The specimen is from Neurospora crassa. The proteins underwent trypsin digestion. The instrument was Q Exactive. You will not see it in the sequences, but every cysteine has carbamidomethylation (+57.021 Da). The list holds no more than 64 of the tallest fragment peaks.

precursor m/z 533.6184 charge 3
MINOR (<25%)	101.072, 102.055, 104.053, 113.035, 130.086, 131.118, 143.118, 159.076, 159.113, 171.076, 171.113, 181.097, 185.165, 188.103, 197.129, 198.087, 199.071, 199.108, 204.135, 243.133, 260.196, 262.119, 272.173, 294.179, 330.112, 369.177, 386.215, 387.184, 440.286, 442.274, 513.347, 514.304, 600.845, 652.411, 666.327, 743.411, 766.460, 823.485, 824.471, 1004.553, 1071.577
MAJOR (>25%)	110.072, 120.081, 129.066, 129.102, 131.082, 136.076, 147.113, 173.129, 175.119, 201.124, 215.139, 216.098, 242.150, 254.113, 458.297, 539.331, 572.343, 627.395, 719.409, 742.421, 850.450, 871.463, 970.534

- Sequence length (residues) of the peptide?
  14 residues long.

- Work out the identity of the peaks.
  175.119: y1 +R; 272.173: y2 +P; 386.215: y3 +N; 514.304: y4 +K; 627.395: y5 +L; 742.421: y6 +D; 871.463: y7 +E; 970.534: y8 +V; 1071.577: y9 +T; 243.133: b2 +LE; 215.139: a2; 102.055: Imm-E

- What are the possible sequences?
  LEDGLTVEDLKNPR - 0.99

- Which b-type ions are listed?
  b2.